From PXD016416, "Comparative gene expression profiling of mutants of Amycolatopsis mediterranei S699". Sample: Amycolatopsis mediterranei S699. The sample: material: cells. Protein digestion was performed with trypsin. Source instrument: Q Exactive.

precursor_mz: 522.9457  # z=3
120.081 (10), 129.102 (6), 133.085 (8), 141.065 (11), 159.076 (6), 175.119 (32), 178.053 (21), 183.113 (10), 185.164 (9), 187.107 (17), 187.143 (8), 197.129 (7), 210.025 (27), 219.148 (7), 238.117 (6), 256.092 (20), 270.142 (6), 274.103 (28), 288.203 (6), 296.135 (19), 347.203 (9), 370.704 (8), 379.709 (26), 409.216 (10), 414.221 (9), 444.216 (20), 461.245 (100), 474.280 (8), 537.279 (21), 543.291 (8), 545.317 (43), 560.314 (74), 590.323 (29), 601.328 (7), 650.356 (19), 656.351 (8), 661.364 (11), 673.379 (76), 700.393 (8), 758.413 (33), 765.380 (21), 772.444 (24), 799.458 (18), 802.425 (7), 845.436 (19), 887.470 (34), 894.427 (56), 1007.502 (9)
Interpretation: SAHLQLDELVNTAR
Estimated confidence: confident
Theoretical neutral mass: 1565.8162 Da
Intensity explained: 42%
Cleavages seen: 11 of 13
Neutral mass: 1565.815 Da
Order not shown by the fragments: S1-A2, T12-A13
Ions assigned: b2-H2O = 141.065, b2 = 159.076, y1 = 175.119, b3 = 296.135, y3 = 347.203, b4 = 409.216, y4-NH3 = 444.216, y4 = 461.245, b5 = 537.279, y5-NH3 = 543.291, y5 = 560.314, b6 = 650.356, b7 = 765.380, b8 = 894.427, b9 = 1007.502
Likely also present: GTDVQAWIR [z=2] - b3 = 274.103, y2 = 288.203, y3 = 474.280, y4 = 545.317, y5 = 673.379, y6 = 772.444, y7 = 887.470